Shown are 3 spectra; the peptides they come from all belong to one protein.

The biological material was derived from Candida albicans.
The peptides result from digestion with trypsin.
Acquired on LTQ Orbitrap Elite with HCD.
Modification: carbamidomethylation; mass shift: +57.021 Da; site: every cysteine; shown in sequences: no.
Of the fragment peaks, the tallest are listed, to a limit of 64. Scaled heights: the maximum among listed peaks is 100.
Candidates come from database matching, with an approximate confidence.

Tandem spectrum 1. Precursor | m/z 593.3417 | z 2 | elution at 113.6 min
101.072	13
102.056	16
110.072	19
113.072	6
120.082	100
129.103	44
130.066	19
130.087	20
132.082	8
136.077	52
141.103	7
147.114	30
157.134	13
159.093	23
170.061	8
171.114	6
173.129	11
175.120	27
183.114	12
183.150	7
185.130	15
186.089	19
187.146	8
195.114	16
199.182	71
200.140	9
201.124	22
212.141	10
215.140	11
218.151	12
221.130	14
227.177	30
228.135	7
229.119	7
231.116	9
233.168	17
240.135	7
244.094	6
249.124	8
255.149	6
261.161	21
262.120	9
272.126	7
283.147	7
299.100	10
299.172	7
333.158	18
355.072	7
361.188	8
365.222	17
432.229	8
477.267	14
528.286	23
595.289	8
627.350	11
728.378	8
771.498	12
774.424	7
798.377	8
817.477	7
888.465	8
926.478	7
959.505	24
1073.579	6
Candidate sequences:
  ILANFVYFAK (prob. 0.99)
Fragment matches: {"120.082": "imm F", "199.182": "a2", "136.077": "imm Y", "129.103": "y1-H2O", "227.177": "b2", "147.114": "y1", "959.505": "y8", "528.286": "y4", "201.124": "y2-NH3", "130.087": "y1-NH3", "186.089": "internal AN", "333.158": "internal ANF", "365.222": "y3", "185.130": "internal LA", "157.134": "internal LA-CO", "218.151": "y2", "627.350": "y5", "200.140": "y2-H2O", "262.120": "internal NF", "432.229": "internal ANFV", "888.465": "y7", "361.188": "internal NFV", "299.172": "internal LAN", "774.424": "y6"}

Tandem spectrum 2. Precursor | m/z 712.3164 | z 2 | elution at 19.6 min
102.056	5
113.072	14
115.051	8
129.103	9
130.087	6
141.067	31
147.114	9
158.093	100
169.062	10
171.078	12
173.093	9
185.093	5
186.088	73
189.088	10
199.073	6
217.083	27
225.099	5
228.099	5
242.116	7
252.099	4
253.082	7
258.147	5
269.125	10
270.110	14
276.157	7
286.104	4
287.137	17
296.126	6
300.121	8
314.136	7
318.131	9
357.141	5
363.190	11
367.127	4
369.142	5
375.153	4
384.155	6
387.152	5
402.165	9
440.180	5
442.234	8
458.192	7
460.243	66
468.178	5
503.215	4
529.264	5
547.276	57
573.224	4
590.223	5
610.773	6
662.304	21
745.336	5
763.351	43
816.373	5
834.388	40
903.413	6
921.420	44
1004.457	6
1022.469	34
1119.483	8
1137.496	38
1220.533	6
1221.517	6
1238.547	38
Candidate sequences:
  NATDTSATDSPSEK (prob. 0.99)
Fragment matches: {"158.093": "a2", "186.088": "b2", "460.243": "y4", "547.276": "y5", "921.420": "y9", "763.351": "y7", "834.388": "y8", "1137.496": "y11", "1238.547": "y12", "1022.469": "y10", "217.083": "internal TD", "662.304": "y6", "287.137": "b3", "270.110": "b3-NH3", "171.078": "internal TS-H2O", "363.190": "y3", "189.088": "internal TS", "169.062": "b2-NH3", "269.125": "b3-H2O", "129.103": "y1-H2O", "318.131": "internal TDT", "147.114": "y1", "173.093": "internal AT", "402.165": "b4", "300.121": "internal DSP", "1119.483": "y11-H2O", "442.234": "y4-H2O", "314.136": "internal PSE", "276.157": "y2", "610.773": "y12-H2O++", "1220.533": "y12-H2O", "1004.457": "y10-H2O", "903.413": "y9-H2O", "199.073": "internal TD-H2O", "1221.517": "y12-NH3", "296.126": "internal PSE-H2O", "130.087": "y1-NH3", "384.155": "b4-H2O", "258.147": "y2-H2O", "387.152": "internal DSPS", "185.093": "internal SP", "529.264": "y5-H2O", "745.336": "y7-H2O", "816.373": "y8-H2O", "102.056": "imm E", "375.153": "internal DTSA", "573.224": "b6-NH3", "503.215": "b5"}

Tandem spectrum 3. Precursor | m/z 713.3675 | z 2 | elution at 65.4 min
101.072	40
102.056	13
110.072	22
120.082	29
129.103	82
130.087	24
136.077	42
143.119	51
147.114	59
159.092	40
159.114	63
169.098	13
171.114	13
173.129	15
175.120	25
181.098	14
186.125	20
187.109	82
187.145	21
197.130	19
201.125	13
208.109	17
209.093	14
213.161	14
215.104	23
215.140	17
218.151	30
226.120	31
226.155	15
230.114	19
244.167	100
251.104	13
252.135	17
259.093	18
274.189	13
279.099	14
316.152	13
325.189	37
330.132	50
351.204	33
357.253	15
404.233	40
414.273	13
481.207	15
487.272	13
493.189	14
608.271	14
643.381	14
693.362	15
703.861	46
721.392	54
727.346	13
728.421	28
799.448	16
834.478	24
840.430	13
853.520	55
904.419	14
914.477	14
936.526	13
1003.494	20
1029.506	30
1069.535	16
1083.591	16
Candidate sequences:
  DVDYVIPYEGKK (prob. 0.90)
  QPAVDDAPQVWAK at M+1 (prob. 0.05)
Fragment matches (best match): {"187.109": "a2", "129.103": "y1-H2O", "147.114": "y1", "721.392": "y6", "330.132": "b3", "136.077": "imm Y", "130.087": "y1-NH3", "834.478": "y7", "215.104": "b2", "102.056": "imm E"}
Likely interfering peptide: ITQFVEDHVIPK [z=2] - b2 215.140, y2 244.167, y3 357.253, y8 936.526, b9 1069.535, y9 1083.591

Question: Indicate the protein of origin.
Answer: ATP-binding cassette transporter (SNQ2, A0A1D8PQ95).

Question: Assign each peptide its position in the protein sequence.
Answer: ILANFVYFAK (91-100), DVDYVIPYEGKK (849-860), NATDTSATDSPSEK (1144-1157).

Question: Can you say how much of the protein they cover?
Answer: 2% of the protein: 36 of 1495 residues.